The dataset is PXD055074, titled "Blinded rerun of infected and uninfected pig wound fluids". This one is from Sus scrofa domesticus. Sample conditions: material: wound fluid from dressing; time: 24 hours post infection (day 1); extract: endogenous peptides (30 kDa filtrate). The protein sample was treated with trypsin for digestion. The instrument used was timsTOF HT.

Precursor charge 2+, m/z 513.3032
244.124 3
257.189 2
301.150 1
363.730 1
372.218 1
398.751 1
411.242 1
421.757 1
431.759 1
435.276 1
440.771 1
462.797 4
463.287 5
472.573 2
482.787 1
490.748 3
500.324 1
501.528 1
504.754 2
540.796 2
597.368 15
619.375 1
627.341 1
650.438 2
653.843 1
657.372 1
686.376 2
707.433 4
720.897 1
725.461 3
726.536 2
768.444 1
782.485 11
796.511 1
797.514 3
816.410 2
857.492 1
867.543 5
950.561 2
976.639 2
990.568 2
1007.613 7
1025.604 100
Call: TGAAKPKKPAG
Reliability: 0.99
Modified residues: none | Elemental formula: C45H80N14O13 | Precursor mass error: -10.8 ppm | Matched intensity: 71% | Bond coverage: 8 of 10 | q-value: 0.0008 | Cleavage: one end was not made by the enzyme | Residues the ladder does not order: T1-G2, P9-A10
Peak annotations:
| m/z | ion |
|---|---|
| 244.124 | y3 |
| 301.150 | b4 |
| 372.218 | y4 |
| 398.751 | y8 2+ |
| 411.242 | b5-H2O |
| 431.759 | b9-NH3 2+ |
| 500.324 | y5 |
| 597.368 | y6 |
| 725.461 | y7 |
| 782.485 | b8 |
| 796.511 | y8 |
| 867.543 | y9 |
| 950.561 | b10 |
| 1025.604 | parent |